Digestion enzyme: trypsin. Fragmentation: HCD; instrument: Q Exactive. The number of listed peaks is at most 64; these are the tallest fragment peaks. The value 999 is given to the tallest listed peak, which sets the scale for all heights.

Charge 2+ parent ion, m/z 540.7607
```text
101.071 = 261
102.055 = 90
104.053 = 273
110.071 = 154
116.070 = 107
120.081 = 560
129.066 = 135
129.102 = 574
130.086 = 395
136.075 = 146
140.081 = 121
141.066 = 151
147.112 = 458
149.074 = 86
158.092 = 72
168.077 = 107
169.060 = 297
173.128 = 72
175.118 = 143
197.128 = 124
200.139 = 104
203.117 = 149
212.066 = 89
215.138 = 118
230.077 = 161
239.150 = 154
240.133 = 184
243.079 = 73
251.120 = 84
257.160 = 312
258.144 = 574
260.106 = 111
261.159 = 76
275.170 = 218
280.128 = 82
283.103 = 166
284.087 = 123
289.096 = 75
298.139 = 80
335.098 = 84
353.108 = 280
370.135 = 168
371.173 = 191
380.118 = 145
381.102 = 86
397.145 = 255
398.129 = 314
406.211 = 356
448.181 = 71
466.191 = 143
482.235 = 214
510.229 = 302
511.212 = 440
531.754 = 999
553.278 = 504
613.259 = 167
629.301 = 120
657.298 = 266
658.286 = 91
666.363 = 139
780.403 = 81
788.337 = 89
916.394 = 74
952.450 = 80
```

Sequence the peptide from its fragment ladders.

The precursor's neutral mass is 1079.507 Da, given m/z 540.7607 and charge 2+.

y ions in order from the C-terminus, measured from water plus a proton (19.018):
y1 147.112: +128.094 = K
y2 275.170: +128.058 = Q
y3 406.211: +131.041 = M
y4 553.278: +147.067 = F
y5 666.363: +113.085 = L/I
y6 780.403: +114.040 = N
y8 952.450: +172.047 = a gap (could be D + G, in either order)
MH+ minus the last y ion: 128.06 = Q

Together the steps give Q<172.047>NLFMQK, with each open stretch written as its mass. Mass does not tell L from I, so L stands for either.

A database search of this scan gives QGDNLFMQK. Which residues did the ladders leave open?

The gap of 172.047 is GD, calculated 172.048.
Its calculated mass is 1079.507 Da, and the precursor gives 1079.507.

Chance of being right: 99%
Fragment matches:
precursor-H2O²⁺ 531.754
y2-NH3 258.144
y1-H2O 129.102
immonium F 120.081
y4 553.278
y1 147.112
b5-NH3 511.212
y1-NH3 130.086
y3 406.211
b4-NH3 398.129
y2-H2O 257.160
b5-H2O 510.229
b2-NH3 169.060
immonium M 104.053
b6-H2O 657.298
a1 101.071
b4-H2O 397.145
y2 275.170
b3-H2O 283.103
internal-DN 230.077
y5 666.363
b3-NH3 284.087
internal-MQ 260.106
b2-H2O 168.077
b6-NH3 658.286
b7-H2O 788.337
y6 780.403
y8 952.450
internal-LF 261.159
b8-H2O 916.394
a2 158.092